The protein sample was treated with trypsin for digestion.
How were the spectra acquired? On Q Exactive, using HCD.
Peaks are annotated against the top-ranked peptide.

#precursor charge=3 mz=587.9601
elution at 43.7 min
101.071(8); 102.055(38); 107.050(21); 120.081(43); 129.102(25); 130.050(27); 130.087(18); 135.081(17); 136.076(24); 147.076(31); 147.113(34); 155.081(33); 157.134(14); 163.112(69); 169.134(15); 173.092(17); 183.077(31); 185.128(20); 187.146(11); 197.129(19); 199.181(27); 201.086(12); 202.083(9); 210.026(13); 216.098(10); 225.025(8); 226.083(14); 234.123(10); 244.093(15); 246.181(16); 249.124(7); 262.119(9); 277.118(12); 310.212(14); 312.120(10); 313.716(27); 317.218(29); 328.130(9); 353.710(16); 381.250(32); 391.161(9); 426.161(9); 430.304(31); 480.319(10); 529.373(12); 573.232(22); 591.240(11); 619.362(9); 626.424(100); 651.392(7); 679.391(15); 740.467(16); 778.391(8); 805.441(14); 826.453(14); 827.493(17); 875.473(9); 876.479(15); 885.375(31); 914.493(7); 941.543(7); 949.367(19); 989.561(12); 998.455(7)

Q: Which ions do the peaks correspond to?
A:
- 147.11: y1 +K
- 246.18: y2 +V
- 317.22: y3 +A
- 430.30: y4 +I
- 529.37: y5 +V
- 626.42: y6 +P
- 313.72: y6^2+
- 740.47: y7 +N
- 827.49: y8 +S
- 941.54: y9 +N
- 201.09: b2 +EA
- 591.24: b5 +ENF
- 129.10: y1-H2O
- 130.09: y1-NH3
- 183.08: b2-H2O
- 312.12: b3-H2O
- 426.16: b4-H2O
- 573.23: b5-H2O
- 102.06: a1
- 173.09: a2
- 157.13: int(IA-CO)
- 169.13: int(PV-CO)
- 185.13: int(IA)
- 197.13: int(PV)
- 202.08: int(NS)
- 216.10: int(TN)
- 226.08: int(EN-H2O)
- 234.12: int(NF-CO)
- 244.09: int(EN)
- 249.12: int(FE-CO)
- 262.12: int(NF)
- 277.12: int(FE)
- 310.21: int(PVI)
- 381.25: int(PVIA)
- 391.16: int(ENF)
- 480.32: int(PVIAV)
- 120.08: F immonium

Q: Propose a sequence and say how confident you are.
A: EAENFETNSNPVIAVK
Certainty: 0.99
Not ruled out: -

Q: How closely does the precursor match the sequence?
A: Theoretical m/z = 587.9600, thus error = +0.2 ppm.

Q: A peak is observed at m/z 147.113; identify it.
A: The ion at m/z 147.113 is y1, corresponding to the last residue (K), charge 1+.